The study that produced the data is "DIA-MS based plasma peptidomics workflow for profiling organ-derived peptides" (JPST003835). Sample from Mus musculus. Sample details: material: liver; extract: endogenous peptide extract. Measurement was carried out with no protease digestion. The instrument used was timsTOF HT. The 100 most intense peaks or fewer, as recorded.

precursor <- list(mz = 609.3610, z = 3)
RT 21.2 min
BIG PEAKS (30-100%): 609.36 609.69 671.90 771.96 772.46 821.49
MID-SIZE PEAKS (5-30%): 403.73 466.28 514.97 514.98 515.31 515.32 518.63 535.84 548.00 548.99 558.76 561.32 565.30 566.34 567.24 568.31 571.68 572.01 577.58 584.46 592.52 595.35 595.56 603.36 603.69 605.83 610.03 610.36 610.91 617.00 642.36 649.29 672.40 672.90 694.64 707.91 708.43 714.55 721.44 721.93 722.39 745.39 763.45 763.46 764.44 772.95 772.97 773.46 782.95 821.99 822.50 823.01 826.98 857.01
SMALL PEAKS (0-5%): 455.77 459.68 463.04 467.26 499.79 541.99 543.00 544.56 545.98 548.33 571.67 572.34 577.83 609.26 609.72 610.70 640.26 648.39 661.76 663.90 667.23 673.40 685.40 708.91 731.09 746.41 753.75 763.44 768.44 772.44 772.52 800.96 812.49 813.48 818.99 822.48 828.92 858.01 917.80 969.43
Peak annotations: 772.46 y14^2 isotope; 771.96 y14^2; 609.36 p^3; 609.69 p^3 isotope; 671.90 y12^2; 821.49 y15^2; 721.93 y13^2 isotope; 721.44 y13^2; 672.40 y12^2 isotope; 548.00 y15^3; 610.03 p^3 2nd isotope; 821.99 y15^2 isotope; 603.36 p-H2O^3; 857.01 y16^2; 603.69 p-H2O^3 isotope; 514.97 y14^3; 572.01 y16^3 isotope; 610.36 p^3 3rd isotope; 535.84 y9^2; 515.31 y14^3 isotope; 773.46 y14^2 3rd isotope; 772.95 y14^2 2nd isotope; 571.68 y16^3; 763.45 y14-NH3^2; 822.48 y15^2 2nd isotope; 812.49 y15-H2O^2; 572.34 y16^3 2nd isotope
Leading candidate: (+42.01)-AAVTVNSAKRGLRAELK [0.90]
Modified residues: acetylation on the N-terminus
Chemical formula: C78H140N26O24
Calculated monoisotopic mass: 1825.0534 Da
Share of listed intensity explained: 60%
Backbone bonds with an ion: 6 of 16